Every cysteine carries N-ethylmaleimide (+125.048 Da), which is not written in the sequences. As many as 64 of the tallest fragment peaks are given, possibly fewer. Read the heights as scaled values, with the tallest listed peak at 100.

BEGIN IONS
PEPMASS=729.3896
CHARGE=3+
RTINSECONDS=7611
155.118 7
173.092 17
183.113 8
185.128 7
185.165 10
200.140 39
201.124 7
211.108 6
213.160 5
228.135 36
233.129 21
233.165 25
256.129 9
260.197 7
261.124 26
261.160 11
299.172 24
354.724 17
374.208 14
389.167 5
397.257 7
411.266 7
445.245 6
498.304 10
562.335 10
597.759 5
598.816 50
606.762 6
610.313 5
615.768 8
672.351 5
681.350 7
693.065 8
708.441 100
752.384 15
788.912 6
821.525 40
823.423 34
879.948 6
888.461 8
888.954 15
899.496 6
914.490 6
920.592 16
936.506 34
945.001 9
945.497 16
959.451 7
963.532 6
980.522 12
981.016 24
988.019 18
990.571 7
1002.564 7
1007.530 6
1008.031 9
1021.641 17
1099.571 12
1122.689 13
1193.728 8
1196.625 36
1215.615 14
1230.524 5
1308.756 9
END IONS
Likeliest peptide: ATTDFDNLDATTVLPITHIK (prob. 90%)
Chemical formula: C97H156N24O33
Precursor mass error: +9.3 ppm
Intensity explained: 33%
Backbone bonds with an ion: 12 of 19
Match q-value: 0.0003
Precursor neutral mass: 2185.147 Da
Stretches of unproven order: A1-T2, T3-D4, F5-L8, P15-I16, I19-K20
Ions assigned: b2 (173.092), b3-H2O (256.129), y2 (260.197), y6²⁺ (354.724), b4 (389.167), y3 (397.257), y7²⁺ (411.266), y4 (498.304), int PITHI (562.335), y6 (708.441), y7 (821.525), y16²⁺ (899.496), y8 (920.592), y18²⁺ (1007.530), y18²⁺ isotope (1008.031), y9 (1021.641), y10 (1122.689), y11 (1193.728), y12 (1308.756)

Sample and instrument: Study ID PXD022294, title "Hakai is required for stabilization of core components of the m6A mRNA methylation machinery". The biological material was derived from Drosophila melanogaster. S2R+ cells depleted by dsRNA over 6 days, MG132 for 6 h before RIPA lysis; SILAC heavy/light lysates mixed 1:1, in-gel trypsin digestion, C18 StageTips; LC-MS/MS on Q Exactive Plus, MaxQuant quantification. The sample: strain: S2R+; material: cells; silac mix: Hakai knockdown (heavy) vs lacZ control knockdown (light), forward. Proteolysis: trypsin. The fragmentation method was HCD, and the measurements were made on Q Exactive Plus.